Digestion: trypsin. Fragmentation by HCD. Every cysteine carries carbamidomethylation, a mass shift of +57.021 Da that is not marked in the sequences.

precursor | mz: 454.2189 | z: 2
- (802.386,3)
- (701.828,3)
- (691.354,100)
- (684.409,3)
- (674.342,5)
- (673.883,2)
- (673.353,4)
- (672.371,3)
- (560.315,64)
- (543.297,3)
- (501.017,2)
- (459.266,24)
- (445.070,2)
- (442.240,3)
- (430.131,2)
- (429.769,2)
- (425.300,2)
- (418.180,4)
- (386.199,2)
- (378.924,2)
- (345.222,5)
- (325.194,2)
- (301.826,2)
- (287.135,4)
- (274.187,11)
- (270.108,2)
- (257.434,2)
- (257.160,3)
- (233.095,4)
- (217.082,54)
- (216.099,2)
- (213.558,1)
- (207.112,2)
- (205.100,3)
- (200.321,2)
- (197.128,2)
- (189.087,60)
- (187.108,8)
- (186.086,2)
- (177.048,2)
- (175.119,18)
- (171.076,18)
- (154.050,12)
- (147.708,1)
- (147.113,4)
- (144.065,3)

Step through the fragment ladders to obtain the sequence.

The 2+ precursor ion, m/z 454.2189, has neutral mass 906.423 Da.

y series, read from the C-terminus, beginning at water plus a proton (19.018):
y1 175.119: +156.101 = R
y2 274.187: +99.068 = V
y3 345.222: +71.035 = A
y4 459.266: +114.044 = N
y5 560.315: +101.049 = T
y6 691.354: +131.039 = M
Last y ion to MH+: 216.08 = a gap consistent with D + T, or E + S

These singly charged ions give only part of the sequence: <gap 216.08>MTNAVR.

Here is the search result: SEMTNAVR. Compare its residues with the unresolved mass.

SE accounts for the 216.08 gap (calc. 216.075).
The whole peptide comes to 906.423 Da, against 906.423 measured.

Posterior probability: 0.99
Matched peaks:
  691.35 y6
  560.32 y5
  189.09 a2
  217.08 b2
  459.27 y4
  175.12 y1
  274.19 y2
  345.22 y3
  233.10 int MT
  287.14 int TNA
  442.24 y4-NH3
  802.39 y7-H2O
  257.16 y2-NH3
  205.10 int MT-CO
  216.10 int TN
  186.09 int NA